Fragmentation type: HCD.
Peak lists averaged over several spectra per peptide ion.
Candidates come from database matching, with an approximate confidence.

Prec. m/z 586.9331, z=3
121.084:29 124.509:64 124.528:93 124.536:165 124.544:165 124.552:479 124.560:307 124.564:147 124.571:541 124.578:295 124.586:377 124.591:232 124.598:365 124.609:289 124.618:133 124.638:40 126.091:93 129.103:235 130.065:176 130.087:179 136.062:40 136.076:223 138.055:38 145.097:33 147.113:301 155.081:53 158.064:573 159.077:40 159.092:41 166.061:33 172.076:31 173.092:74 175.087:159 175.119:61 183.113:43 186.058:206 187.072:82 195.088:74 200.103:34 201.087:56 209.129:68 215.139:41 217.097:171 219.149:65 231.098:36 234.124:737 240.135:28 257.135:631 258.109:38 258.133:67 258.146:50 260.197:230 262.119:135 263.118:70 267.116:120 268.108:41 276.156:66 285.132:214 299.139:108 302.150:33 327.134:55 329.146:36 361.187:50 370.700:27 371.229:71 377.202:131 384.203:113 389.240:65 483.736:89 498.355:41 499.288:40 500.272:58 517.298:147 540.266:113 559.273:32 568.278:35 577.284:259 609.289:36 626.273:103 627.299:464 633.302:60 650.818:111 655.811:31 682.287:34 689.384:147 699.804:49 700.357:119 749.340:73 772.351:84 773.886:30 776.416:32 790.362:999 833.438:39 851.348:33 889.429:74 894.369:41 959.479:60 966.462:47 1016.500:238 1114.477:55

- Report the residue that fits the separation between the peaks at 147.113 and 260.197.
  The residue matching the gap of 113.084 is leucine or isoleucine (L/I), residue mass 113.084.

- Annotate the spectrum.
  147.113	y1
260.197	y2
389.240	y3
517.298	y4
689.384	y6
776.416	y7
833.438	y8
1114.477	y11
626.273	y12^2
699.804	y13^2
749.340	y14^2
262.119	b2
361.187	b3
129.103	y1-H2O
130.087	y1-NH3
371.229	y3-H2O
499.288	y4-H2O
500.272	y4-NH3
959.479	y10-H3PO4
1016.500	y11-H3PO4
577.284	y12-H3PO4^2
650.818	y13-H3PO4^2
700.357	y14-H3PO4^2
773.886	y15-H3PO4^2
627.299	b5-H2O
234.124	a2
329.146	int. AQE
384.203	int. VFH

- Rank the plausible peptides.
  NFVFHGGS[+79.9663]GSTAQEIK
P(correct): 98%

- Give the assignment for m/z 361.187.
  The ion b3 accounts for m/z 361.187: the first 3 residues (NFV), charge 1+.